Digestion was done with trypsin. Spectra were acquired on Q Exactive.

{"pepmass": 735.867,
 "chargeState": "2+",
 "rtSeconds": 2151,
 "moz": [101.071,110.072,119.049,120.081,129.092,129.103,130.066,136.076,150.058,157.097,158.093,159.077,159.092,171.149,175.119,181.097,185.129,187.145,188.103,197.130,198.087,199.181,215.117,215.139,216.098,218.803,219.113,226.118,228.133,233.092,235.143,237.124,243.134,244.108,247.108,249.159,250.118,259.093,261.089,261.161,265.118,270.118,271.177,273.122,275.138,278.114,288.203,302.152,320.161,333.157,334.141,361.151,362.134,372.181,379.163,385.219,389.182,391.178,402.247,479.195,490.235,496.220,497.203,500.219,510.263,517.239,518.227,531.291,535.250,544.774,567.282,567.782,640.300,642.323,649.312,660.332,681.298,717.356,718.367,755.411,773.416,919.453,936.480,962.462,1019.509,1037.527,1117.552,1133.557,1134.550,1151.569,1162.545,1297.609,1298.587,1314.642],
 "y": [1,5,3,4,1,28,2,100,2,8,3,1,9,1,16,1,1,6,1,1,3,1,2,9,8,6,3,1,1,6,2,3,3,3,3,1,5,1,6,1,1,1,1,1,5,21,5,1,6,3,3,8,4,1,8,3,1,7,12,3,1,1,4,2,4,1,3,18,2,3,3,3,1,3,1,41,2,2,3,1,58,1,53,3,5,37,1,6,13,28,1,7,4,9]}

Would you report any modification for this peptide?
Modifications to report: none.

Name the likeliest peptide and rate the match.
GVYNTYIEENLR (very high, 99%)

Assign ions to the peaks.
129.103 is a2; 136.076 is immonium Y; 157.097 is b2; 158.093 is y1-17; 175.119 is y1; 188.103 is internal NT-28; 198.087 is internal NT-18; 215.139 is internal IE-28; 216.098 is internal NT; 228.133 is internal NL; 237.124 is internal TY-28; 243.134 is internal IE; 247.108 is internal TY-18; 250.118 is internal YN-28; 259.093 is internal EE; 265.118 is internal TY; 271.177 is y2-17; 278.114 is internal YN; 288.203 is y2; 302.152 is b3-18; 320.161 is b3; 361.151 is internal YNT-18; 379.163 is internal YNT; 385.219 is y3-17; 402.247 is y3; 510.263 is y8-18(2+); 517.239 is b5-18; 518.227 is b5-17; 531.291 is y4; 535.250 is b5; 567.282 is y9-18(2+); 567.782 is y9-17(2+); 642.323 is y5-18; 649.312 is y10-17(2+); 660.332 is y5; 755.411 is y6-18; 773.416 is y6; 919.453 is y7-17; 936.480 is y7; 1019.509 is y8-18; 1037.527 is y8; 1133.557 is y9-18; 1134.550 is y9-17; 1151.569 is y9; 1297.609 is y10-17; 1314.642 is y10